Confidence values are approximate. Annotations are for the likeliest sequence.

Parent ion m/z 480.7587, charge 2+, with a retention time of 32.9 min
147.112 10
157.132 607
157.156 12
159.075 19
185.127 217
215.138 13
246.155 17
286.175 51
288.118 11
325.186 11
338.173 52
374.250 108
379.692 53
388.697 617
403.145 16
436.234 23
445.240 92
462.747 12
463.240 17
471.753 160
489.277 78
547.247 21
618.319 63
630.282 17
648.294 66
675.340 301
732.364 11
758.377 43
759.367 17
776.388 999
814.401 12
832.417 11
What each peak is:
ion	m/z
y(1) +K	147.112
y(3) +AR	374.250
y(4) +D	489.277
y(5) +E	618.319
y(6) +G	675.340
y(6)++	338.173
y(7) +T	776.388
y(7)++	388.697
y(8)++ +I	445.240
b(2) +AI	185.127
b(3) +T	286.175
b(8)	814.401
y(7)-H2O	758.377
y(7)-NH3	759.367
y(7)-H2O++	379.692
y(8)-H2O++	436.234
b(4)-H2O	325.186
a(2)	157.132
p-H2O++	471.753
int(TG)	159.075
int(IT)	215.138
int(TGE)	288.118
int(TGED)	403.145
Suggested sequence: AITGEDARK, confident
Monoisotopic mass: 959.5036 Da; Bonds covered: 7 of 8; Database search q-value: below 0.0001; Measured neutral mass: 959.503 Da; Specificity: one end was not made by the enzyme; Order not fixed by the main ion series: A7-R8

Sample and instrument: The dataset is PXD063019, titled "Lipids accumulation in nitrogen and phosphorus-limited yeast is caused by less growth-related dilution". Species listed for the study: Yarrowia lipolytica and Rhodotorula toruloides. The sample: strain: IFO0880; material: cells; method: label-free data-dependent acquisition, Orbitrap Fusion Lumos. Protease: trypsin. The experiment used HCD for fragmentation.